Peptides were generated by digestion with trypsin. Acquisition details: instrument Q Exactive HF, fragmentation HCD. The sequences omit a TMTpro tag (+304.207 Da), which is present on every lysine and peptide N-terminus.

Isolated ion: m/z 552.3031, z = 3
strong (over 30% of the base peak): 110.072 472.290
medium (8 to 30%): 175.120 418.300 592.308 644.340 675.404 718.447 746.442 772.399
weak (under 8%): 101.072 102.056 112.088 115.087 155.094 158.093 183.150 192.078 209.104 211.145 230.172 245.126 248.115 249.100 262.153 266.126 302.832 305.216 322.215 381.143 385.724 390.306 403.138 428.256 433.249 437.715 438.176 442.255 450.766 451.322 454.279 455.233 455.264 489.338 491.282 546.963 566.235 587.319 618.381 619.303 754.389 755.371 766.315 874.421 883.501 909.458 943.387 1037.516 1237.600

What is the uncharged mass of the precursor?
Using (m/z − 1.00728) × 3, the mass is 1653.887 Da.

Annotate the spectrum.
101.07 is immonium Q, 102.06 is immonium E, 110.07 is immonium H, 112.09 is immonium R-NH3, 158.09 is y1-NH3, 175.12 is y1, 183.15 is PL-CO internal, 209.10 is AH internal, 211.15 is PL internal, 245.13 is y2-NH3, 262.15 is y2, 266.13 is HQ internal, 305.22 is tag ion, 390.31 is a1, 418.30 is b1, 433.25 is b6-H2O++, 438.18 is HQGD internal, 442.26 is b6++, 454.28 is y4-H2O, 455.23 is y8++, 455.26 is y4-NH3, 472.29 is y4, 489.34 is b2, 587.32 is y5, 592.31 is b9++, 618.38 is b3, 619.30 is y12++, 644.34 is y6, 675.40 is b4, 718.45 is a5, 746.44 is b5, 754.39 is y7-H2O, 755.37 is y7-NH3, 772.40 is y7, 883.50 is b6, 909.46 is y8, 1037.52 is y10, 1237.60 is y12

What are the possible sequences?
IAEGAHQGDPLSR
Match confidence: 99%
Alternative assignments: nothing close

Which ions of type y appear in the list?
y1, y2, y4, y5, y6, y7, y8, y10 and y12.

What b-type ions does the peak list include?
b1, b2, b3, b4, b5, b6 and b9.

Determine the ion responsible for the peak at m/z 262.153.
Assignment for m/z 262.153: y2, i.e. the last 2 residues (SR), charge 1+.

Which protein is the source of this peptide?
N-acetyl-D-glucosamine kinase (Nagk, Q9QZ08), residues 220 to 232.